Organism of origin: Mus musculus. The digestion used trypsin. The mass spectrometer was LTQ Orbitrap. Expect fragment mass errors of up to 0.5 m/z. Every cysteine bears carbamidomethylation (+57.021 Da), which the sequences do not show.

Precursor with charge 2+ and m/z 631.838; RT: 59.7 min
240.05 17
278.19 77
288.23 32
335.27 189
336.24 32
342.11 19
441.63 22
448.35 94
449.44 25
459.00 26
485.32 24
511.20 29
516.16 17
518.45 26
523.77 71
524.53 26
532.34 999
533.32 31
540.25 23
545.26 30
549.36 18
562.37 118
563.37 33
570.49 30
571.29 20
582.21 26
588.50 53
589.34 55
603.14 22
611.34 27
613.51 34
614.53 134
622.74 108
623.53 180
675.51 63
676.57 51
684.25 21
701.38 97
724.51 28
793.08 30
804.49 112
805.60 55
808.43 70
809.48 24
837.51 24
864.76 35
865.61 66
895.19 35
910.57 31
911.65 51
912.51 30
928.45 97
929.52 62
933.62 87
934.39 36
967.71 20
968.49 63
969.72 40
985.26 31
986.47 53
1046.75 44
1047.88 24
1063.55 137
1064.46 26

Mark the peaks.
278.19 [y2 +PR[Label:13C(6)]]; 335.27 [y3 +G]; 448.35 [y4 +L]; 562.37 [y5 +N]; 675.51 [y6 +L]; 804.49 [y7 +E]; 933.62 [y8 +E]; 701.38 [b6]; 928.45 [b8 +NL]; 910.57 [b8-H2O]; 968.49 [b9-NH3]; 622.74 [parent-H2O^2]; 449.44 [y4 13C]; 563.37 [y5 13C]; 805.60 [y7 13C]; 929.52 [b8 13C]

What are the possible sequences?
TDLEELNLGPR[Label:13C(6)] (0.99)

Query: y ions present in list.
y2, y3, y4, y5, y6, y7 and y8.

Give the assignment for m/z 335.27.
That peak, m/z 335.27, is y3: the last 3 residues (GPR), charge 1+.

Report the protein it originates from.
Arfaptin-1 (Arfip1, G5E8V9), residues 272 to 282 (other genes whose proteins hold it: 1).